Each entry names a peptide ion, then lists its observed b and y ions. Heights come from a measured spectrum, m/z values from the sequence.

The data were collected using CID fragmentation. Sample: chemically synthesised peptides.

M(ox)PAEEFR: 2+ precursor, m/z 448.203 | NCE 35
175.12 (73) <y1> | 245.10 (268) <b2> | 316.13 (171) <b3>
322.19 (999) <y2> | 374.68 (219) <y6^2> | 451.23 (24) <y3>
574.22 (292) <b5> | 580.27 (414) <y4> | 651.31 (560) <y5>
748.36 (171) <y6>

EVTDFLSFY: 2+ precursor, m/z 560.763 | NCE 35
182.08 (280) <y1> | 229.12 (30) <b2> | 329.15 (280) <y2>
330.17 (40) <b3> | 416.18 (749) <y3> | 445.19 (50) <b4>
529.27 (340) <y4> | 592.26 (170) <b5> | 676.33 (50) <y5>
705.35 (999) <b6> | 791.36 (20) <y6> | 792.38 (270) <b7>
892.41 (40) <y7> | 939.45 (500) <b8>

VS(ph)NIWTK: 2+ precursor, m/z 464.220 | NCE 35
147.11 (160) <y1> | 248.16 (420) <y2> | 267.07 (170) <b2>
331.19 (20) <y5^2> | 381.12 (50) <b3> | 414.69 (280) <y6^2>
434.24 (999) <y3> | 494.20 (330) <b4> | 547.32 (160) <y4>
661.37 (549) <y5> | 680.28 (70) <b5> | 781.33 (80) <b6>
828.37 (330) <y6>

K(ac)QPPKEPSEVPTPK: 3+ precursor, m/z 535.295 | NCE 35
299.17 (240) <b2> | 375.71 (20) <b6^2> | 424.24 (20) <b7^2>
427.73 (100) <y8^2> | 442.27 (20) <y4> | 541.33 (10) <y5>
581.81 (20) <b10^2> | 604.83 (30) <y11^2> | 653.36 (999) <y12^2>
670.38 (10) <y6> | 750.41 (40) <b6> | 757.41 (10) <y7>
854.46 (40) <y8>

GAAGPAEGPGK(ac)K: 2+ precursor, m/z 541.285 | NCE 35
200.10 (30) <b3> | 257.12 (110) <b4> | 317.22 (10) <y2>
354.18 (20) <b5> | 374.24 (10) <y3> | 413.23 (639) <y8^2>
425.21 (100) <b6> | 441.74 (879) <y9^2> | 468.23 (20) <b11^2>
471.29 (180) <y4> | 477.26 (999) <y10^2> | 512.77 (30) <y11^2>
528.31 (569) <y5> | 554.26 (150) <b7> | 611.28 (80) <b8>
657.36 (190) <y6> | 728.39 (50) <y7> | 765.35 (10) <b10>
825.45 (539) <y8> | 882.47 (210) <y9> | 935.46 (200) <b11>
953.51 (40) <y10>

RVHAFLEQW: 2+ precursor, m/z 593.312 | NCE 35
205.10 (60) <y1> | 256.18 (20) <b2> | 306.17 (30) <b5^2>
333.16 (100) <y2> | 362.72 (50) <b6^2> | 393.24 (90) <b3>
427.24 (110) <b7^2> | 462.20 (40) <y3> | 464.27 (140) <b4>
465.73 (40) <y7^2> | 491.27 (999) <b8^2> | 575.28 (240) <y4>
611.34 (200) <b5> | 722.35 (50) <y5> | 724.43 (220) <b6>
793.39 (50) <y6> | 853.47 (310) <b7> | 930.45 (20) <y7>
981.53 (150) <b8>

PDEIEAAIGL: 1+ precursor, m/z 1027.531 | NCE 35
342.13 (40) <b3> | 455.21 (100) <b4> | 573.32 (10) <y6>
584.26 (100) <b5> | 655.29 (110) <b6> | 726.33 (729) <b7>
839.41 (999) <b8> | 896.44 (280) <b9>

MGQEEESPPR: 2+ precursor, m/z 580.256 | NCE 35
175.12 (77) <y1> | 272.17 (77) <y2> | 317.13 (102) <b3>
369.22 (999) <y3> | 446.17 (205) <b4> | 456.26 (563) <y4>
486.23 (205) <y8^2> | 514.74 (128) <y9^2> | 585.30 (51) <y5>
704.26 (179) <b6> | 714.34 (410) <y6> | 791.29 (410) <b7>
843.38 (410) <y7> | 888.34 (51) <b8> | 971.44 (26) <y8>
985.39 (77) <b9> | 1028.46 (128) <y9>

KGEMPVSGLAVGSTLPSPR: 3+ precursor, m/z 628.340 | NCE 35
272.17 (20) <y2> | 359.20 (40) <y3> | 446.21 (40) <b4>
450.24 (40) <b9^2> | 456.26 (999) <y4> | 457.26 (280) <y9^2>
485.75 (120) <b10^2> | 492.78 (20) <y10^2> | 535.29 (190) <b11^2>
543.26 (40) <b5> | 563.80 (240) <b12^2> | 569.34 (190) <y5>
577.83 (10) <y12^2> | 607.32 (60) <b13^2> | 642.33 (20) <b6>
657.84 (190) <b14^2> | 670.39 (70) <y6> | 670.88 (30) <y14^2>
714.38 (929) <b15^2> | 729.36 (20) <b7> | 757.42 (80) <y7>
762.91 (80) <b16^2> | 786.38 (20) <b8> | 806.42 (80) <b17^2>
814.44 (200) <y8> | 854.95 (20) <b18^2> | 899.47 (30) <b9>
913.51 (30) <y9> | 970.50 (100) <b10> | 1069.57 (30) <b11>